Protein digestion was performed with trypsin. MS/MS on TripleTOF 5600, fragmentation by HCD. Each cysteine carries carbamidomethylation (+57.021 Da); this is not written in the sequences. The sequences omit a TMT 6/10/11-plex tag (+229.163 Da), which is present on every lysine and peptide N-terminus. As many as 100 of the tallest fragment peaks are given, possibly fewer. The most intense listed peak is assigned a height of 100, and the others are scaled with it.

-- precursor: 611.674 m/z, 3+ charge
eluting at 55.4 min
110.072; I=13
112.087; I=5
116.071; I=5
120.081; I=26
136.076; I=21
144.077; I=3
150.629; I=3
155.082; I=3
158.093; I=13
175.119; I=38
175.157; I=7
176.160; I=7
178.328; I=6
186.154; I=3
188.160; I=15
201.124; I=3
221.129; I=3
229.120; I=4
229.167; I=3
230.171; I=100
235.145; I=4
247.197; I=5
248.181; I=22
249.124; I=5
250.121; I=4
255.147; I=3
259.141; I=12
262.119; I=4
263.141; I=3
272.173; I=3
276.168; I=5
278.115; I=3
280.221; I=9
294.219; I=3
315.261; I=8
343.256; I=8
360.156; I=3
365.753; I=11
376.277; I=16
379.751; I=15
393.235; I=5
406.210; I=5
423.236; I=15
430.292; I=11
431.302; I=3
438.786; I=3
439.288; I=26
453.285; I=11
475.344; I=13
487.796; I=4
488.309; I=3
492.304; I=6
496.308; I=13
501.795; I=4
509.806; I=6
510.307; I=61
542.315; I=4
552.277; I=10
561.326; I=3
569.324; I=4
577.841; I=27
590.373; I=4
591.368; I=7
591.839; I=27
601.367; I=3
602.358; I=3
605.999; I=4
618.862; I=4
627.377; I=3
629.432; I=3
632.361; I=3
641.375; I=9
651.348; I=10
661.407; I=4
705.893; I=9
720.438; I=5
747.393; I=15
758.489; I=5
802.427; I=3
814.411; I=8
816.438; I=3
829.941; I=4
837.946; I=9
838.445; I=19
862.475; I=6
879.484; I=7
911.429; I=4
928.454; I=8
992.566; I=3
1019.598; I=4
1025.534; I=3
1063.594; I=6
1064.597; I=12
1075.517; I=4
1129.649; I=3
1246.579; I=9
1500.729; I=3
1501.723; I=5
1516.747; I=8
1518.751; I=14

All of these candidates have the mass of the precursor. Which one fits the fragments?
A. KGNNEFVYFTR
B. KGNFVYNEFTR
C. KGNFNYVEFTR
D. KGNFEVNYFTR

Option C: KGNFNYVEFTR.

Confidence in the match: near certain, 99%
Fragment annotation: 112.087 imm(R-NH3), 120.081 imm(F), 136.076 imm(Y), 158.093 y1-NH3, 175.119 y1, 230.171 tag ion, 259.141 y2-NH3, 276.168 y2, 294.219 b1++, 379.751 b3++, 406.210 y3-NH3, 423.236 y3, 453.285 b4++, 501.795 b5-NH3++, 510.307 b5++, 552.277 y4, 591.839 b6++, 605.999 prec-NH3+++, 632.361 b7-H2O++, 641.375 b7++, 651.348 y5, 705.893 b8++, 758.489 b3, 814.411 y6, 911.429 y7-NH3, 928.454 y7, 1019.598 b5, 1075.517 y8, 1246.579 y10
Further peaks fit a co-eluting peptide: ISMADVK, charge 2, m/z 611.37; its peaks: 376.277 y1, 475.344 y2, 561.326 b3, 590.373 y3, 661.407 y4, 747.393 b5, 879.484 y6